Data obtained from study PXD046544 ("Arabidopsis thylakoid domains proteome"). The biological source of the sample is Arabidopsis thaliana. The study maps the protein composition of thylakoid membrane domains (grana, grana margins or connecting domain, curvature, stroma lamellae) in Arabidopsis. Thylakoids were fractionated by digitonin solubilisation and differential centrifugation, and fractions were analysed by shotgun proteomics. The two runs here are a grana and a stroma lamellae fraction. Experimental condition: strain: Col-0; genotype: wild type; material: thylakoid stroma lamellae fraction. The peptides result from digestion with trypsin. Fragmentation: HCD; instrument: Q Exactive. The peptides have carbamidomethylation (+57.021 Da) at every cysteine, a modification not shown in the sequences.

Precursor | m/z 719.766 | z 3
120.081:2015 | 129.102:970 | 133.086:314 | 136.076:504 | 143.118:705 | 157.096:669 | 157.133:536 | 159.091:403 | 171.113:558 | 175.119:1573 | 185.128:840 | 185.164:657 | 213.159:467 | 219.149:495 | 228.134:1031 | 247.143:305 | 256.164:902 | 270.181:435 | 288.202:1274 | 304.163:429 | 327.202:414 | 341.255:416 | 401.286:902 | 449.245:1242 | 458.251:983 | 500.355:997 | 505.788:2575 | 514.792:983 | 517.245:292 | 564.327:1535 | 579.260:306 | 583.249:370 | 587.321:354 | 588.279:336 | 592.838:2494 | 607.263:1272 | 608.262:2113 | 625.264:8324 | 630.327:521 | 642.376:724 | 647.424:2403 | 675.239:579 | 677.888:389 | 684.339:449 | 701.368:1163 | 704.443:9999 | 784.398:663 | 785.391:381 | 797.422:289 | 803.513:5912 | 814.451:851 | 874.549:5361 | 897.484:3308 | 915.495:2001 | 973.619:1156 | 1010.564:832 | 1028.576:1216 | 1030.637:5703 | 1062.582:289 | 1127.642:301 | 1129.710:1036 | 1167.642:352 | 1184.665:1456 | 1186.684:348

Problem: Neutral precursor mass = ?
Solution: 2156.276 Da, the result of (m/z minus 1.00728) times 3.

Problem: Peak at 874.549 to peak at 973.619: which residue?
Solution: Subtraction gives 99.070, which matches the residue mass of valine (V) (99.068).

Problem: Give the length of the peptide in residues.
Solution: 21 residues in total.

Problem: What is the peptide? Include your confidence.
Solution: IAAIM[+15.9949]NALTLVGVAVGFVLLR
Confidence in the match: 0.99

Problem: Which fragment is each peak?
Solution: 120.081 F immonium, 129.102 internal VG-CO, 143.118 internal VA-CO, 157.096 internal VG, 157.133 a2, 171.113 internal VA, 175.119 y1, 185.128 b2, 185.164 internal LV-CO, 213.159 internal LV, 219.149 internal FV-CO, 228.134 internal GVA, 247.143 internal FV, 256.164 b3, 270.181 internal LVG, 288.202 y2, 304.163 internal VGF, 327.202 internal VGVA, 401.286 y3, 500.355 y4, 630.327 b6, 647.424 y5, 684.339 b7-NH3, 701.368 b7, 704.443 y6, 797.422 b8-NH3, 803.513 y7, 814.451 b8, 874.549 y8, 897.484 b9-H2O, 915.495 b9, 973.619 y9, 1010.564 b10-H2O, 1028.576 b10, 1030.637 y10, 1127.642 b11, 1129.710 y11, 1167.642 b12-NH3, 1184.665 b12

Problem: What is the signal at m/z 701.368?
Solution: The ion observed at m/z 701.368 is b7. It represents the first 7 residues (IAAIMNA), charge 1+.

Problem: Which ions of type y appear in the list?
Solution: y1, y2, y3, y4, y5, y6, y7, y8, y9, y10 and y11.

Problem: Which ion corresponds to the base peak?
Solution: What appears at m/z 704.443 is y6, namely the last 6 residues (GFVLLR), charge 1+.

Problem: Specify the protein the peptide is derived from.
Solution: At2g26500 (At2g26500, O48717), residues 94 to 114; it is shared, with other genes numbering 1.